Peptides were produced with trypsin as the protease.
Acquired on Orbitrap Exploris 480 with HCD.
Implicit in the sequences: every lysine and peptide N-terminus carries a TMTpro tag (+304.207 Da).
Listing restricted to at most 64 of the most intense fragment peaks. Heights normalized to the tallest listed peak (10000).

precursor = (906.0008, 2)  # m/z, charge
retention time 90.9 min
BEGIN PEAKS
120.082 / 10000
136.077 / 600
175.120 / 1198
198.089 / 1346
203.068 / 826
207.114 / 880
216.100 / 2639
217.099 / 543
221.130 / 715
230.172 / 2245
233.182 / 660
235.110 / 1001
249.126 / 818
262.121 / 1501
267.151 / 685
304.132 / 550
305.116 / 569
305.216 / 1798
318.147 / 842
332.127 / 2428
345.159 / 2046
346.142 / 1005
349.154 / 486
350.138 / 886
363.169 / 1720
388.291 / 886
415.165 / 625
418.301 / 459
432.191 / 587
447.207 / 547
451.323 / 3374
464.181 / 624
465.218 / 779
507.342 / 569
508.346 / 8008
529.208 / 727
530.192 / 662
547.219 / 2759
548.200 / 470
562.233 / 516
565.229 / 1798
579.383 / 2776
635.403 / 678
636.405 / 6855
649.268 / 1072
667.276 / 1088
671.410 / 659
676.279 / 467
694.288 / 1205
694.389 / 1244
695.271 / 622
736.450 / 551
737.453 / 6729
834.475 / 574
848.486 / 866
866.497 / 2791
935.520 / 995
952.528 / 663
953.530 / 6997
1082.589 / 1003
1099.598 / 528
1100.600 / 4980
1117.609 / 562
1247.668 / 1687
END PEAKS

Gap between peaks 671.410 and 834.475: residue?
They sit 163.065 apart, and that matches tyrosine (Y) (residue mass 163.063).

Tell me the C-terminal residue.
K, that is, lysine.

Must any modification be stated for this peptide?
No modifications to list.

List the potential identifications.
FAGNPWYYGK (near certain, 99%)

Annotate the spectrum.
451.323 is y1 +K, 508.346 is y2 +G, 671.410 is y3 +Y, 834.475 is y4 +Y, 1117.609 is y6 +PW, 694.389 is b4, 447.207 is PWY internal, 120.082 is immonium F, 136.077 is immonium Y, 305.216 is intact tag

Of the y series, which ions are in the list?
y1, y2, y3, y4 and y6.

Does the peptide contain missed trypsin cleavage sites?
No.

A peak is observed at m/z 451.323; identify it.
m/z 451.323 corresponds to y1, i.e. the last residue (K), charge 1+.